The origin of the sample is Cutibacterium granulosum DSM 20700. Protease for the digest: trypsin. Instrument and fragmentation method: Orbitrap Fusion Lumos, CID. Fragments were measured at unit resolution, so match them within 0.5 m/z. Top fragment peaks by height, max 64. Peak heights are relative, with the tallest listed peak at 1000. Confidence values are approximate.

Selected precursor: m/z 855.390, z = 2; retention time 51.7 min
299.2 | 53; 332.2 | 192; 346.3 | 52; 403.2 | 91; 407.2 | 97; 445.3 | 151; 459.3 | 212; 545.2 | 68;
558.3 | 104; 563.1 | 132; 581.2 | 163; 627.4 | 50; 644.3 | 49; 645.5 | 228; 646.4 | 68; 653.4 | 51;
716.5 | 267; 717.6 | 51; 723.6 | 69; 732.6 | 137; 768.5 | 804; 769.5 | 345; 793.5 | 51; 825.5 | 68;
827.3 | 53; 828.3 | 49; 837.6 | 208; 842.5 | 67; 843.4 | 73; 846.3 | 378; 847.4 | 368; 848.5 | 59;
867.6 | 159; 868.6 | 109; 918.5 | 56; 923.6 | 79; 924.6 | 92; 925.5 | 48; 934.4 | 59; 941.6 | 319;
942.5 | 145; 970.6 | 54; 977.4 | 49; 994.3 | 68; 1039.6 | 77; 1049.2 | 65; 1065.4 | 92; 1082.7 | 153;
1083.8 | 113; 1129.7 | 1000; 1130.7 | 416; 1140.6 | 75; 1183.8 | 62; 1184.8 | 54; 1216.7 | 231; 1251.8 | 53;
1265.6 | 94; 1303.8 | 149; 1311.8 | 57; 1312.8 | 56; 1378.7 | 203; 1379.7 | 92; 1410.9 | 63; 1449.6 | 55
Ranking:
* MDC[+57.0215]SSPNAMASLIANK (99%)
Mods: carbamidomethylation on C3; Formula: C68H116N20O25S3; Theoretical neutral mass: 1708.7583 Da; Intensity explained: 49%; Cleavages seen: 11 of 15; Precursor neutral mass: 1708.765 Da; Residues whose order the peaks leave open: M1-D2, P6-N7, A8-M9, N15-K16
Peaks accounted for:
299.2 | 53 ?; 332.2 | 192 y3; 346.3 | 52 ?; 403.2 | 91 ?; 407.2 | 97 b3; 445.3 | 151 y4; 459.3 | 212 ?; 545.2 | 68 ?;
558.3 | 104 y5; 563.1 | 132 b5-H2O; 581.2 | 163 b5; 627.4 | 50 y6-H2O; 644.3 | 49 ?; 645.5 | 228 y6; 646.4 | 68 y6 M+1; 653.4 | 51 ?;
716.5 | 267 y7; 717.6 | 51 y7 M+1; 723.6 | 69 ?; 732.6 | 137 y14^2; 768.5 | 804 ?; 769.5 | 345 ?; 793.5 | 51 ?; 825.5 | 68 ?;
827.3 | 53 ?; 828.3 | 49 ?; 837.6 | 208 ?; 842.5 | 67 ?; 843.4 | 73 ?; 846.3 | 378 precursor-H2O^2; 847.4 | 368 ?; 848.5 | 59 ?;
867.6 | 159 ?; 868.6 | 109 ?; 918.5 | 56 y9; 923.6 | 79 ?; 924.6 | 92 ?; 925.5 | 48 ?; 934.4 | 59 ?; 941.6 | 319 ?;
942.5 | 145 ?; 970.6 | 54 ?; 977.4 | 49 b9-NH3; 994.3 | 68 b9; 1039.6 | 77 ?; 1049.2 | 65 ?; 1065.4 | 92 b10; 1082.7 | 153 ?;
1083.8 | 113 ?; 1129.7 | 1000 y11; 1130.7 | 416 y11 M+1; 1140.6 | 75 ?; 1183.8 | 62 ?; 1184.8 | 54 ?; 1216.7 | 231 y12; 1251.8 | 53 ?;
1265.6 | 94 b12; 1303.8 | 149 y13; 1311.8 | 57 ?; 1312.8 | 56 ?; 1378.7 | 203 b13; 1379.7 | 92 b13 M+1; 1410.9 | 63 ?; 1449.6 | 55 b14